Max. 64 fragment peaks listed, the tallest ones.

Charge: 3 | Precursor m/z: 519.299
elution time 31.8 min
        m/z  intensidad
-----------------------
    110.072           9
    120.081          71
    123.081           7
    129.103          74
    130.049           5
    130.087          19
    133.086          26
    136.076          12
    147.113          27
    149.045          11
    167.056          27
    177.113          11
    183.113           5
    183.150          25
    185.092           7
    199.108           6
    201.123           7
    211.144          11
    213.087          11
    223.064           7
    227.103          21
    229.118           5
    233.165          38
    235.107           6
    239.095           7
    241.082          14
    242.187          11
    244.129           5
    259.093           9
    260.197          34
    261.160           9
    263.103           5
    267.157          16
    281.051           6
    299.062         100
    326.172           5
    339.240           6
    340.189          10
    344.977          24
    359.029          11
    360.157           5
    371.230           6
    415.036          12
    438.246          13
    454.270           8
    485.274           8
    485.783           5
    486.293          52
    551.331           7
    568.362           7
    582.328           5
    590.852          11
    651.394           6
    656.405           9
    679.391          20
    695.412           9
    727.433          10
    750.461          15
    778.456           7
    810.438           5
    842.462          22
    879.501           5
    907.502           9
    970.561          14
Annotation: immonium F = 120.081; y1-H2O = 129.103; y1-NH3 = 130.087; y1 = 147.113; a2 = 233.165; y2-H2O = 242.187; y2 = 260.197; b2 = 261.160; int. DPL = 326.172; int. PLK = 339.240; int. LPE = 340.189; int. FDP = 360.157; y3-H2O = 371.230; int. DPLK = 454.270; y9 2+ = 485.783; y4 = 486.293; int. PLKDAG = 582.328; y11 2+ = 590.852; y7 = 727.433; y8 = 842.462; y9 = 970.561
Top hit: IFDPLKDAGLPELK, 99%
Formula: C73H118N16O21
Peptide ends: one end was not made by the enzyme
Order not shown by the fragments: I1-F2, P4-L5, A8-L10, P11-E12

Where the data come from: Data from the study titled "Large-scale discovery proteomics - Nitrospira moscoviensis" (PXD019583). The sample comes from Nitrospira moscoviensis. The proteins were cleaved with trypsin. The peptides were measured on Q Exactive.